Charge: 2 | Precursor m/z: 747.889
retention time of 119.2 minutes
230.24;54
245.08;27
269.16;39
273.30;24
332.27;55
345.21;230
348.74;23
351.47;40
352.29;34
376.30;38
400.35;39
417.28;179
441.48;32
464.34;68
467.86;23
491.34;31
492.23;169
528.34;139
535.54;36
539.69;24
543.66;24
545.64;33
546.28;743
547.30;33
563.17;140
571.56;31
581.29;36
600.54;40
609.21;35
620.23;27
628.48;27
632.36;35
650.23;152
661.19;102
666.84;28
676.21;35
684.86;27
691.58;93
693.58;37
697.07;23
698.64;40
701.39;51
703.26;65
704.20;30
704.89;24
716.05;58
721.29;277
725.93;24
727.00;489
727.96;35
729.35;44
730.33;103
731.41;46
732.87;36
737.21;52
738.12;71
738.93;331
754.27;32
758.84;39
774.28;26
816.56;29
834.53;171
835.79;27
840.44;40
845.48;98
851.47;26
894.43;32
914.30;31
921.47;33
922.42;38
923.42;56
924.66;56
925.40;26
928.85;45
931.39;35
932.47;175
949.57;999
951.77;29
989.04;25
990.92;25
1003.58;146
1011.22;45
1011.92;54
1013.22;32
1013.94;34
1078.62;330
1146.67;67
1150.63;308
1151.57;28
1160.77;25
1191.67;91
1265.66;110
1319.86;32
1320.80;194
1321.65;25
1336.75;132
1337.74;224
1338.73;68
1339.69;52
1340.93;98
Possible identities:
* [TMT6plex]-DFASAIDELER (confident, 99%)
Mods: a TMT 6/10/11-plex tag on the N-terminus | Elemental formula: C62[13C]4H104N15[15N]O23 | Share of listed intensity explained: 58% | Bonds covered: 10 of 10 | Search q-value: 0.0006 | Source protein: Uncharacterized protein (PAPYR_8975, A0ABQ8U9G1) | Residues: 246-256 | Stretches of unproven order: none
Ion assignments:
949.57	b(7)
546.28	y(4)
738.93	precursor-H2O²⁺
1078.62	b(8)
1150.63	y(10)
721.29	b(5)
345.21	b(1)
1320.80	b(10)
417.28	y(3)
932.47	y(8)
834.53	b(6)
492.23	b(2)
650.23	b(4)
1003.58	y(9)
563.17	b(3)
528.34	y(4)-H2O
661.19	y(5)
845.48	y(7)
1191.67	b(9)
464.34	a(2)
632.36	b(4)-H2O
547.30	y(4)+i
816.56	b(6)-H2O
1151.57	y(10)+i
1321.65	b(10)+i

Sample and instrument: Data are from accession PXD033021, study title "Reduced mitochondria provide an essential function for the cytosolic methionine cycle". Taxon: Paratrimastix pyriformis. Experimental condition: material: cells; tmt channels: differential centrifugation subcellular fractions (LOPIT). The proteins underwent trypsin digestion. These are CID spectra acquired on Orbitrap Fusion. Low-resolution MS/MS; allow 0.5 m/z on fragment masses.